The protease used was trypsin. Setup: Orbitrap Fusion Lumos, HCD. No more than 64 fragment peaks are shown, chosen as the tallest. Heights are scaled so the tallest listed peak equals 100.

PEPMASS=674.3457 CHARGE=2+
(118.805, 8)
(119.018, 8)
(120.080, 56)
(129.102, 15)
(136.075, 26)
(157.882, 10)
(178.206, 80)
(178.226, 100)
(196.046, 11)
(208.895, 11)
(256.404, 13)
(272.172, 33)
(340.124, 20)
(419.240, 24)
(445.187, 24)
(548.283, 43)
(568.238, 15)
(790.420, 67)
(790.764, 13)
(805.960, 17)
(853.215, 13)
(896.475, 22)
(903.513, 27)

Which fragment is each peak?
120.080 [immonium F], 272.172 [y2], 419.240 [y3], 445.187 [b3], 548.283 [y4], 790.420 [y5], 903.513 [y6]

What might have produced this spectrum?
#1 [Gln->pyro-Glu]-QWFLK[GG]EFPR (very high)

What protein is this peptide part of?
Apolipoprotein L2 (APOL2, Q9BQE5), residues 79 to 87.

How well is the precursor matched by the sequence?
Compared with the calculated m/z (674.3459), the error amounts to -0.2 ppm.

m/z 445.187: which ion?
m/z 445.187 is labelled b3, which refers to the first 3 residues (QWF), charge 1+.

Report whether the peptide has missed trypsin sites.
No, none.